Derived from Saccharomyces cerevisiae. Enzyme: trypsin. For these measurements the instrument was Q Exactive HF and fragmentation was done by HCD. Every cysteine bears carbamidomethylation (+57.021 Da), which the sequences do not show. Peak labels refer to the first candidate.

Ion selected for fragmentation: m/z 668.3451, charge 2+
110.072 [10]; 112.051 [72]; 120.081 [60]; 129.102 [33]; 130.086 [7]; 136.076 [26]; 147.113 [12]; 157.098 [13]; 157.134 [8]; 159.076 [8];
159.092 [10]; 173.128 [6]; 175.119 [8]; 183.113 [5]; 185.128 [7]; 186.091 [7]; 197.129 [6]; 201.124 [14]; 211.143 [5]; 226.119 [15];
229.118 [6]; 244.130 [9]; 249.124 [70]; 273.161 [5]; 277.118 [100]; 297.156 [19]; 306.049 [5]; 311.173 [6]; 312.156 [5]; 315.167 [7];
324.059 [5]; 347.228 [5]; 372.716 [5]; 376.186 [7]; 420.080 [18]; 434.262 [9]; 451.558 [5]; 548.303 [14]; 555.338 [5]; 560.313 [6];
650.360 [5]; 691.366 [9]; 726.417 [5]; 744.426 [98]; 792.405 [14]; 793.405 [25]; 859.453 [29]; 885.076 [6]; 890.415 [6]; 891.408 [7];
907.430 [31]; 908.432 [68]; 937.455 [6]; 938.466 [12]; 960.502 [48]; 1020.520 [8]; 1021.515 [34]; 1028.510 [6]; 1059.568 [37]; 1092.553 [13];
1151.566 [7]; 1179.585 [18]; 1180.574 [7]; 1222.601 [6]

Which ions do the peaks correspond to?
y1 +K 147.11 | y3 +SL 347.23 | y4 +S 434.26 | y5 +N 548.30 | y7 +PV 744.43 | y7++ 372.72 | y8 +D 859.45 | y9 +T 960.50 | y10 +V 1059.57 | b2 +FE 277.12 | b3 +V 376.19 | y1-H2O 129.10 | y1-NH3 130.09 | y7-H2O 726.42 | a2 249.12 | int VT-CO 173.13 | int VT-H2O 183.11 | int PV 197.13 | int VT 201.12 | int EV 229.12 | int PVN 311.17 | int DPV 312.16 | Imm-F 120.08

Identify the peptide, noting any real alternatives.
FEVTDPVNSSLK, probability 99%